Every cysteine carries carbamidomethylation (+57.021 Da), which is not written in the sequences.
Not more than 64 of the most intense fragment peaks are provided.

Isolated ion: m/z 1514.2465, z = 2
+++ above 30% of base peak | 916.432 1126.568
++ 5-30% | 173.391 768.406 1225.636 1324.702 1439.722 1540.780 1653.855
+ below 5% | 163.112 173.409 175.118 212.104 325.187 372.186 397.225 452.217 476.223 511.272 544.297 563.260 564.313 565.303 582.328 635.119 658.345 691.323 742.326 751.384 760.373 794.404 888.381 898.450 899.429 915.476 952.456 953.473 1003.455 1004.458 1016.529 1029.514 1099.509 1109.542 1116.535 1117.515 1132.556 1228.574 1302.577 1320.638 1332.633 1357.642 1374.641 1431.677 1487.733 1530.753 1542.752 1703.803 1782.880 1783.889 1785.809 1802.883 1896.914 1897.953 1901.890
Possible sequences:
- SAVNPLWFTDNELTDVVPLPQQSWDR (confident, 99%)
Error: +0.3 ppm
Explained intensity: 81%
Stretches of unproven order: S1-N4, P5-L6, P20-Q21, W24-D25
Assigned peaks: 175.118 y1; 212.104 int NP; 325.187 int NPL; 372.186 b4; 397.225 int PLW; 452.217 b5-NH3; 476.223 y3; 511.272 int NPLW; 544.297 int PLWF; 563.260 y4; 564.313 b6-H2O; 565.303 b6-NH3; 582.328 b6; 691.323 y5; 751.384 b7-NH3; 760.373 int PLWFTD; 768.406 b7; 898.450 b8-NH3; 915.476 b8; 916.432 y7; 1016.529 b9; 1029.514 y8; 1109.542 y9-NH3; 1126.568 y9; 1225.636 y10; 1228.574 b11-NH3; 1324.702 y11; 1374.641 b12; 1439.722 y12; 1487.733 b13; 1540.780 y13; 1653.855 y14; 1703.803 b15; 1782.880 y15; 1783.889 y15 13C; 1785.809 b16-NH3; 1802.883 b16; 1896.914 y16; 1901.890 b17

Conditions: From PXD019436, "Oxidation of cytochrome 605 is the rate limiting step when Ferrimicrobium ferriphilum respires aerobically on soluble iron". Organism(s): Ferrimicrobium acidiphilum DSM 19497. The sample: run type: fraction series; strain: DSM 19497; material: cells; fraction: basic reverse phase fraction 01. Cleavage enzyme: trypsin. Spectra were recorded on Orbitrap Fusion using HCD fragmentation.